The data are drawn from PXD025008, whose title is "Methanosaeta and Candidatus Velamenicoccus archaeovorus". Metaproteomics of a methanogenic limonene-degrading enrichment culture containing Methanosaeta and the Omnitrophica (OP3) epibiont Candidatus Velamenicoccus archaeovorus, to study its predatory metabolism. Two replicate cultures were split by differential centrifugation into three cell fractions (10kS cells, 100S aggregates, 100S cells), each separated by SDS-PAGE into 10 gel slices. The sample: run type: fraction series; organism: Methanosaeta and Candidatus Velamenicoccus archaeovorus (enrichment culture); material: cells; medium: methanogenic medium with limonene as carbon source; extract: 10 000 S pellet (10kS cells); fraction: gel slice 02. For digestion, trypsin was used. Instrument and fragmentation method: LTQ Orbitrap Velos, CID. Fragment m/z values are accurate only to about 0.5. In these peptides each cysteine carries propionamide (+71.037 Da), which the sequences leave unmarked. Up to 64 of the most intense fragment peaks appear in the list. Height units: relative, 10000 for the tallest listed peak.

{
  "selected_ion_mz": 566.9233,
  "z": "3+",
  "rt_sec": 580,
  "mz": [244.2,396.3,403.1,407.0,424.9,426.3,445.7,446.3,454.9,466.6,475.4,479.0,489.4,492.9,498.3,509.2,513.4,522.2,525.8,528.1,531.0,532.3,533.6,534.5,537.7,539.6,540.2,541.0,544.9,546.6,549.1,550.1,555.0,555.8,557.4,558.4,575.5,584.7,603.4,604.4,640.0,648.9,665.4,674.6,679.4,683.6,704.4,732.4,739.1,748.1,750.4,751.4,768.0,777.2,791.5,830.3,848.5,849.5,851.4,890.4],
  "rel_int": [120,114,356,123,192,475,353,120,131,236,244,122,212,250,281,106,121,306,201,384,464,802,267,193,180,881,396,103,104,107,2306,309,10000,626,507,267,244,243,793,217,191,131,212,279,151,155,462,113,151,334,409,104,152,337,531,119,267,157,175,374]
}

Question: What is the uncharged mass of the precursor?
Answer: Taking the proton mass 1.00728 off the m/z and then multiplying by 3 gives 1697.748 Da.

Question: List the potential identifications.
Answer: VSM[+15.9949]GSSNATGSTAEQQK
Chance of being right: 0.99
Runners-up: none found

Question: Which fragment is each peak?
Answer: 549.1 is b12++, 539.6 is b12-H2O++, 532.3 is y4+, 603.4 is y5+, 791.5 is y7+, 426.3 is b9++, 750.4 is b8+, 890.4 is b10-H2O+, 498.3 is b11++, 848.5 is y8+, 475.4 is y9++, 604.4 is y5+ 13C, 849.5 is y8+ 13C, 751.4 is b8+ 13C

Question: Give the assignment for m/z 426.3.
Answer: Assignment for m/z 426.3: b9++, i.e. the first 9 residues (VSMGSSNAT), charge 2+.

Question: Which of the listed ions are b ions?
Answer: b8, b9, b11 and b12.